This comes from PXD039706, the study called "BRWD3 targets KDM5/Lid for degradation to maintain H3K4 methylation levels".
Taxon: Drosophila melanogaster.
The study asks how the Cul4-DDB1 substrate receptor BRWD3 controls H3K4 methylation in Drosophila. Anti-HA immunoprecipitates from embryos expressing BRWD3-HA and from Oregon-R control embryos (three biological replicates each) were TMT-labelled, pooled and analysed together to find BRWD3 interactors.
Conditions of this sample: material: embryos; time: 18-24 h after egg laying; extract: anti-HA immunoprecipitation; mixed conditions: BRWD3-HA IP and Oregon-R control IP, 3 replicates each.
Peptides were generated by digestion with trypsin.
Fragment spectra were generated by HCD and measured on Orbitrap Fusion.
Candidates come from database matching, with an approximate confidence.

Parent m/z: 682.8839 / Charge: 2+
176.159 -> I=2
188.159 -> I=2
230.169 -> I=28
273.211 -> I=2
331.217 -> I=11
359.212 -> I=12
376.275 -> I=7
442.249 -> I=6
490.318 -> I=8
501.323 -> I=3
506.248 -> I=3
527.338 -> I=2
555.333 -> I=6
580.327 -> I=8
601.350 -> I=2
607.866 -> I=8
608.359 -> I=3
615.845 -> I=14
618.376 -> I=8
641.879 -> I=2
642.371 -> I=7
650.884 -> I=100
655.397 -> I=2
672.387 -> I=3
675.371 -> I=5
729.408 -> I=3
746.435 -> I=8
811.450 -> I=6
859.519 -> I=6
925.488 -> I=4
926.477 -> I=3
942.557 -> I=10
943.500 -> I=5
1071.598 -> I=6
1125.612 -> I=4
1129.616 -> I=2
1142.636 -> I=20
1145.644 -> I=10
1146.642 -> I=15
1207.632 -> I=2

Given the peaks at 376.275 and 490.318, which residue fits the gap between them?
With a residue mass of 114.043, asparagine (N) matches the gap of 114.043.

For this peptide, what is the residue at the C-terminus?
K, lysine.

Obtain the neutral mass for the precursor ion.
From (m/z − 1.00728) × 2 we get 1363.753 Da.

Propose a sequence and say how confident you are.
[+229.1629]-EM[+15.9949]LQQNK[+229.1629] (prob. 99%)

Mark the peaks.
376.275 y1; 490.318 y2; 618.376 y3; 746.435 y4; 859.519 y5; 359.212 b1; 506.248 b2; 601.350 y3-NH3; 729.408 y4-NH3; 942.557 y6-CH4SO; 442.249 b2-CH4SO; 555.333 b3-CH4SO; 811.450 b5-CH4SO; 925.488 b6-CH4SO; 331.217 a1; 650.884 p-CH4SO++; 230.169 tag ion

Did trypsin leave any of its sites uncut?
There are none.

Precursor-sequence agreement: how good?
-0.2 ppm, based on a calculated m/z of 682.8840.

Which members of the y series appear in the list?
y1, y2, y3, y4 and y5.